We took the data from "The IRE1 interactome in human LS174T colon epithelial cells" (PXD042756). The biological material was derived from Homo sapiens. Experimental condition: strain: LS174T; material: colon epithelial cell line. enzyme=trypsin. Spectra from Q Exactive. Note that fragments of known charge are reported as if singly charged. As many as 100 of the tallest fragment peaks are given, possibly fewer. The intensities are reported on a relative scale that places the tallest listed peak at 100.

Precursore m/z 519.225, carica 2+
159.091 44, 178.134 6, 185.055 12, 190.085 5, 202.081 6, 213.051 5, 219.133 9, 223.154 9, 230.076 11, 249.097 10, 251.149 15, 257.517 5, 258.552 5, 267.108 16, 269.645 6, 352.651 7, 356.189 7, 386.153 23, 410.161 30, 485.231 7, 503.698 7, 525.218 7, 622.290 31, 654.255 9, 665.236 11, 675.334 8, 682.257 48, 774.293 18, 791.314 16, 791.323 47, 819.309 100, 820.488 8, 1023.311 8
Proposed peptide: DNWHEHIS
Probability correct: 99%
Theoretical neutral mass: 1036.4363 Da | Explained intensity: 69% | Cleavage: one end was not made by the enzyme
Peak annotations: b6 819.31 | b5 682.26 | imm W 159.09 | y5 622.29 | b6 2+ 410.16 | a6 791.31 | internal-HE 267.11 | internal-HI 251.15 | b5-NH3 665.24 | b2 230.08 | internal-HE-H2O 249.10 | y2 219.13 | a5 654.26 | internal-HI-CO 223.15 | y4 485.23 | y3 356.19 | a2 202.08 | b2-NH3 213.05